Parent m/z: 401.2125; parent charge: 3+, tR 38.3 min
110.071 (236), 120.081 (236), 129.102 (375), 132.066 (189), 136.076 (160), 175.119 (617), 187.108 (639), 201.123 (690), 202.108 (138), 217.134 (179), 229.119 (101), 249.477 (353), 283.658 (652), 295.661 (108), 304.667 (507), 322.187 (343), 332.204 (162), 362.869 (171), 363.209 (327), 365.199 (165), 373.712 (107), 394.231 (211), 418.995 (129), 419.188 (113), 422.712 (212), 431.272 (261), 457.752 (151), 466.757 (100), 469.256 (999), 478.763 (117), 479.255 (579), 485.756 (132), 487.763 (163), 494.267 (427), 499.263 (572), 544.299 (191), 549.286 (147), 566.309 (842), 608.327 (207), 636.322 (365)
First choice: DVQRHPFFR
Confidence: 0.99
Mods: none; Molecular formula: C55H80N18O13; Theoretical neutral mass: 1200.6152 Da; Precursor mass error: +0.4 ppm; Explained intensity: 53%; Backbone bonds with an ion: 7 of 8; Species: Homo sapiens; Observed mass: 1200.616 Da; Residues whose order the peaks leave open: Q3-R4
Peaks accounted for: Imm-H = 110.07 | Imm-F = 120.08 | y1 = 175.12 | a2 = 187.11 | y4^2 = 283.66 | y2 = 322.19 | y8^3 = 362.87 | y3 = 469.26 | y7-17^2 = 485.76 | y7^2 = 494.27 | b4 = 499.26 | y4-17 = 549.29 | y4 = 566.31 | a5 = 608.33 | b5 = 636.32

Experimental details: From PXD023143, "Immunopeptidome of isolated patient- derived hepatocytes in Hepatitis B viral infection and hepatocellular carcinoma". Organism of origin: Homo sapiens. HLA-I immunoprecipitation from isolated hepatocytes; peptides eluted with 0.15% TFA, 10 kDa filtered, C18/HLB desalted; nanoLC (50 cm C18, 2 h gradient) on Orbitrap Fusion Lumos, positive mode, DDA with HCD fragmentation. No protease was added before measurement. Data were collected with HCD fragmentation on Orbitrap Fusion Lumos.